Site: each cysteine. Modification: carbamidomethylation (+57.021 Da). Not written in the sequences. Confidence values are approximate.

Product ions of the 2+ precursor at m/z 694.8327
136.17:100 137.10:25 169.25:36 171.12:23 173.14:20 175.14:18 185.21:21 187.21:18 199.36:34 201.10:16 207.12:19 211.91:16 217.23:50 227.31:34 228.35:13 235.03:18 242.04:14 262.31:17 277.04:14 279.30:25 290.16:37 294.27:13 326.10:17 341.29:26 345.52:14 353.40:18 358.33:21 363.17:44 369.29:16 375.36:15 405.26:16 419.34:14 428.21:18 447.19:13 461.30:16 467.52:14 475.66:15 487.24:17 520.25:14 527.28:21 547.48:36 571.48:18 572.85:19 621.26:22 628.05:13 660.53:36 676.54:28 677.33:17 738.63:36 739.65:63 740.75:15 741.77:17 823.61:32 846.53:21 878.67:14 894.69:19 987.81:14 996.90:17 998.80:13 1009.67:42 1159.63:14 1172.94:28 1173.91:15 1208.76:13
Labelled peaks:
mz,ion
262.31,y2
363.17,y3
547.48,y5
660.53,y6
823.61,y7
894.69,y8
1009.67,y9
217.23,b2
136.17,imm. Y
Likeliest peptide: TDYDAYIALTDK, 0.99
Modifications: none
Monoisotopic mass: 1387.6507 Da
Error: +0.1 ppm
Bond coverage: 8 of 11
Protein: Small ribosomal subunit protein uS15 (rpsO, Q9RXH2)
Precursor neutral mass: 1387.651 Da
Residues the ladder does not order: T1-D2, A8-L9, D11-K12

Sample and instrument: For digestion, trypsin was used. Fragmentation = HCD. Low-resolution MS/MS; allow 0.5 m/z on fragment masses.